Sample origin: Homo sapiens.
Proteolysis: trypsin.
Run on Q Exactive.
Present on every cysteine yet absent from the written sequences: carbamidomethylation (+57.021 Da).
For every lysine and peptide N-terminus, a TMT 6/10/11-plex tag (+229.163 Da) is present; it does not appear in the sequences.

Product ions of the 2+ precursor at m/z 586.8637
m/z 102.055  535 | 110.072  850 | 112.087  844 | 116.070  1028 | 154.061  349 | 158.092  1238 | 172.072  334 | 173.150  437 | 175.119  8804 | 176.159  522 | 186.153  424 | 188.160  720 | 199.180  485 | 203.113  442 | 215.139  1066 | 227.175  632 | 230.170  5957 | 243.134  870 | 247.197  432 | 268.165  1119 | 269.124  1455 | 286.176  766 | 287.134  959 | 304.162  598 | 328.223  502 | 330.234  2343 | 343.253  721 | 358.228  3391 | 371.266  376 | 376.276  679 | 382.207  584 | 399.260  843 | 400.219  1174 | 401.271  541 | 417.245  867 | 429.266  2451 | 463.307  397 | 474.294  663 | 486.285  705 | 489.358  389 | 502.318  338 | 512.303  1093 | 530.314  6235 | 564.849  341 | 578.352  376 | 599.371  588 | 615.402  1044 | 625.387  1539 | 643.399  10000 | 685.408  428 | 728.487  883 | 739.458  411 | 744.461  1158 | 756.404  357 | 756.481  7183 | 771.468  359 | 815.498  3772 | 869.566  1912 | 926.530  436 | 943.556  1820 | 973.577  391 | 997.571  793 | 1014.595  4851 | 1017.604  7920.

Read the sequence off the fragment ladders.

Precursor (2+) at m/z 586.8637: neutral mass 1171.713 Da.

Starting from water plus a proton (19.018), the y series reads from the C-terminus:
y1 175.119: +156.101 = R
y2 304.162: +129.043 = E
y3 417.245: +113.083 = L/I
y 744.461: +327.216 = a stretch that the mass alone does not identify
y 815.498: +71.037 = A
Step from the final y ion to the whole peptide (MH+): 357.22 = Q with the terminal +229.16

Reading from the N-terminal end, the b series starts at a proton (1.007):
b1 358.228: +357.221 = Q with the terminal +229.16
b2 429.266: +71.038 = A
b3 530.314: +101.048 = T
b4 643.399: +113.085 = L/I
b5 756.481: +113.082 = L/I
b6 869.566: +113.085 = L/I
Mass difference, last b ion to MH+ minus H2O: 285.14 = a gap consistent with E + R, or V + W

The peptide that matches is QATLLLER, with a calculated mass of 1171.713 Da. The steps do not tell L from I, so the letters chosen there are not shown by the ladders.

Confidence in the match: 99%
Labelled peaks:
643.399 b4+
175.119 y1+
756.481 b5+
530.314 b3+
230.170 cleaved tag
815.498 y7+
358.228 b1+
429.266 b2+
330.234 a1+
869.566 b6+
625.387 b4-H2O+
158.092 y1-NH3+
400.219 y3-NH3+
744.461 y6+
268.165 internal-ATL-H2O
512.303 b3-H2O+
215.139 internal-TL
615.402 a4+
287.134 y2-NH3+
728.487 a5+
243.134 internal-LE
417.245 y3+
112.087 immonium R-NH3
399.260 internal-ATLL
286.176 internal-ATL
227.175 internal-LL
304.162 y2+
401.271 a2+
102.055 immonium E
328.223 internal-TLL
199.180 internal-LL-CO
739.458 b5-NH3+
578.352 precursor-NH3++
502.318 a3+